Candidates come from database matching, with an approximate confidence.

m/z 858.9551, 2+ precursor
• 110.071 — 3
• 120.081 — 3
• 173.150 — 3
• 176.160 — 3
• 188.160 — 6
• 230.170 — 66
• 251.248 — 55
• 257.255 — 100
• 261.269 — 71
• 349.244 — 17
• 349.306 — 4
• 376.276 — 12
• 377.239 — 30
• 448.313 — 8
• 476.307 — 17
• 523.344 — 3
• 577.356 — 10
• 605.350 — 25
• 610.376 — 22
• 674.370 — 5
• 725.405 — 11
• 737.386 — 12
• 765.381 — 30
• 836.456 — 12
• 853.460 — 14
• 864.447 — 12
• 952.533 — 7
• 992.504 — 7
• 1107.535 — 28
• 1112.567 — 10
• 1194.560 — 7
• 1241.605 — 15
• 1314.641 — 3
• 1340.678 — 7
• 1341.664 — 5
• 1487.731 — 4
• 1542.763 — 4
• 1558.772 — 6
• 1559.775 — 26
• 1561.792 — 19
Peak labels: 376.276 [y1], 523.344 [y2], 610.376 [y3], 725.405 [y4], 853.460 [y5], 952.533 [y6], 1112.567 [y7], 1241.605 [y8], 1340.678 [y9], 377.239 [b1], 476.307 [b2], 605.350 [b3], 765.381 [b4], 864.447 [b5], 992.504 [b6], 1107.535 [b7], 1194.560 [b8], 349.244 [a1], 448.313 [a2], 577.356 [a3], 737.386 [a4], 836.456 [a5], 120.081 [imm. F], 230.170 [cleaved tag]
Top candidate: (tmt)-FVEC(cam)VQDSFK(tmt) - 0.99
Mods: a TMT 6/10/11-plex tag on the N-terminus, carbamidomethylation on C4 and a TMT 6/10/11-plex tag on K10
Calculated mass: 1715.8958 Da
Precursor error: -0.1 ppm
Explained intensity: 55%
Bond coverage: 9 of 9
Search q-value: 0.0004
Protein match: DUF19 domain-containing protein (MGAL_10B086064, A0A8B6DBC4)
Protein's organism: Mytilus galloprovincialis
Neutral mass: 1715.896 Da

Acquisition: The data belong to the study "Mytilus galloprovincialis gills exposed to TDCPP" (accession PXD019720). Sample from Mytilus galloprovincialis. Experimental condition: run type: fraction series; material: gills; mixed conditions: control, solvent control (acetone) and TDCPP 10 µg/L at 7 and 28 days; extract: high pH reversed-phase peptide fraction; fraction: fraction 5. Digested with trypsin. Analysis was carried out on LTQ Orbitrap Elite.